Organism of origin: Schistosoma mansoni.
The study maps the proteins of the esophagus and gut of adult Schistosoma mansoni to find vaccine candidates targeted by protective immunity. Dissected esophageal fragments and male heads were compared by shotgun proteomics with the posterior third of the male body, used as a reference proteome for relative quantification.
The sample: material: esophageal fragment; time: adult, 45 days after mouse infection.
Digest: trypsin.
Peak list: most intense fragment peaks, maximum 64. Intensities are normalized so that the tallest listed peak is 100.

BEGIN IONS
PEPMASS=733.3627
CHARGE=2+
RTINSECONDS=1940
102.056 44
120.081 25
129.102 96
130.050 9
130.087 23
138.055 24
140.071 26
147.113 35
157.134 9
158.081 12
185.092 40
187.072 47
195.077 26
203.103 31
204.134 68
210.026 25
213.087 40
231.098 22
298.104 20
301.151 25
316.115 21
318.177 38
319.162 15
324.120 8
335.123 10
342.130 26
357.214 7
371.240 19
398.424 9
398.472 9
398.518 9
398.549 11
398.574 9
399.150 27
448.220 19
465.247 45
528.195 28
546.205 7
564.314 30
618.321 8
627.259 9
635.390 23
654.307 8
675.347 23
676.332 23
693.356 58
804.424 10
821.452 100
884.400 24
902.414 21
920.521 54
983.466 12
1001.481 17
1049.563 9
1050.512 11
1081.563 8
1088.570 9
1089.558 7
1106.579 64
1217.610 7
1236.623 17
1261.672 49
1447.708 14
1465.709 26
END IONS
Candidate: ETEGEVKEVFNGK, very high
Modified residues: none
Elemental formula: C63H100N16O24
Error: +0.8 ppm
Protein's organism: Schistosoma mansoni
Precursor neutral mass: 1464.711 Da
Order not shown by the fragments: E1-T2
Fragment matches: a1 = 102.056, immonium F = 120.081, y1-H2O = 129.102, y1-NH3 = 130.087, y1 = 147.113, int. EG = 187.072, a2 = 203.103, y2 = 204.134, b2-H2O = 213.087, b2 = 231.098, int. EGE-H2O = 298.104, y3-NH3 = 301.151, int. EGE = 316.115, y3 = 318.177, b3-H2O = 342.130, int. EVK = 357.214, b4-H2O = 399.150, y4-NH3 = 448.220, y4 = 465.247, b5-H2O = 528.195, b5 = 546.205, y5 = 564.314, y11 2+ = 618.321, b6-H2O = 627.259, y6-H2O = 675.347, y6-NH3 = 676.332, y6 = 693.356, y7-NH3 = 804.424, y7 = 821.452, b8-H2O = 884.400, b8 = 902.414, y8 = 920.521, b9-H2O = 983.466, b9 = 1001.481, y9 = 1049.563, y10-H2O = 1088.570, y10-NH3 = 1089.558, y10 = 1106.579, y11-H2O = 1217.610, parent = 1465.709